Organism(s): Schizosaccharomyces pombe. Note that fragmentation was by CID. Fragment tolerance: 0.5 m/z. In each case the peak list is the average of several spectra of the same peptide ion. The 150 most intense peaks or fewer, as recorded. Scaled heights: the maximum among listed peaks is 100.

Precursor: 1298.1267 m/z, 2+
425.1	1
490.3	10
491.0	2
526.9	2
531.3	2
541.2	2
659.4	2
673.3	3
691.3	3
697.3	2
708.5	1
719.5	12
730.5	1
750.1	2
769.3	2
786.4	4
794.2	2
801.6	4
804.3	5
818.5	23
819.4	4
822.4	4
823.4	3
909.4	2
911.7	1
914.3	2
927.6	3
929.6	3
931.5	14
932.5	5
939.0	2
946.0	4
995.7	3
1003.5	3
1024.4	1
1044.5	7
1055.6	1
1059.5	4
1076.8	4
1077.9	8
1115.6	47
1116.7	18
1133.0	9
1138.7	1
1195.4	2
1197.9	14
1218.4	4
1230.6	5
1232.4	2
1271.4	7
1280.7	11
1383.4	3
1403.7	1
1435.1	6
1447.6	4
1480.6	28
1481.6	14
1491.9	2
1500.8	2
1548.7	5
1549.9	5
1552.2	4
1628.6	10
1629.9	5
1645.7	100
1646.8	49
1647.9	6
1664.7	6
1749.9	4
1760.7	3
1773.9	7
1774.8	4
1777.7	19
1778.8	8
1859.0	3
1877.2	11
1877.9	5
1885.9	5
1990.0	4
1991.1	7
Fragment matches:
m/z 490.3: y4
m/z 719.5: y6
m/z 818.5: y7
m/z 931.5: y8
m/z 1044.5: y9
m/z 1115.6: y10
m/z 1230.6: y11
m/z 1491.9: y13
m/z 1548.7: y14
m/z 1645.7: y15
m/z 1773.9: y16
m/z 1990.0: y18
m/z 995.7: y18++
m/z 1197.9: y21++
m/z 822.4: b7
m/z 1218.4: b11
m/z 1480.6: b13
m/z 1664.7: b15
m/z 1777.7: b16
m/z 1877.2: b17
m/z 1991.1: b18
m/z 1628.6: y15-NH3
m/z 1885.9: y17-NH3
m/z 804.3: b7-H2O
m/z 1760.7: b16-NH3
m/z 1859.0: b17-H2O
m/z 1749.9: a16
m/z 1133.0: y20-H2O++ or y20-NH3++
m/z 819.4: y7 13C
m/z 1116.7: y10 13C
m/z 1481.6: b13 13C
m/z 1646.8: y15 13C
m/z 1774.8: y16 13C
m/z 1778.8: b16 13C
Suggested sequence: AEIEYSEKPGNFDALIVNDDVEK (confidence 99%)
Modified residues: none
Elemental formula: C114H175N27O42
Monoisotopic mass: 2594.2388 Da
Intensity explained: 76%
Species: Schizosaccharomyces pombe